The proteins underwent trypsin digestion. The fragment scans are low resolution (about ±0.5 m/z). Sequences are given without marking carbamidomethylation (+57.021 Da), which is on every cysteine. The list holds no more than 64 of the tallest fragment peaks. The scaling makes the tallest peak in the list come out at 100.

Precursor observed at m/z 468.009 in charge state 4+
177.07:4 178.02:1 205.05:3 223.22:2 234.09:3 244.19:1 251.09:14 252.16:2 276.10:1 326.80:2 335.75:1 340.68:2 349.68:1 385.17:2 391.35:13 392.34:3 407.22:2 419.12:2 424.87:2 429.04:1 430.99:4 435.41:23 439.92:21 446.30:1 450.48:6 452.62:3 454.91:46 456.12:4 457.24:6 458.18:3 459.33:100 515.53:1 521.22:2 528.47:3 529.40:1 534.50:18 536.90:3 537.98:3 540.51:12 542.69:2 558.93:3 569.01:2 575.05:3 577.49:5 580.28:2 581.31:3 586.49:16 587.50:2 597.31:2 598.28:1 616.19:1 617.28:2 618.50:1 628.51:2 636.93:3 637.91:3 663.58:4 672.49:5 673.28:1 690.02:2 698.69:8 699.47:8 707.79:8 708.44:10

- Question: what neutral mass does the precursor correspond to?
  1868.007 Da, obtained as 4 × (m/z − 1.00728).

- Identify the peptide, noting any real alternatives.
  LHGFAATPHTQLHTLPK, 99%

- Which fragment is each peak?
  251.09 (b2) | 391.35 (y10^3) | 454.91 (b4) | 534.50 (y15-H2O^3) | 540.51 (y15^3) | 581.31 (b11^2) | 586.49 (y10^2) | 597.31 (b6) | 636.93 (y11^2) | 672.49 (y12^2) | 708.44 (y6)

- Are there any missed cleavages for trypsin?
  The peptide contains none.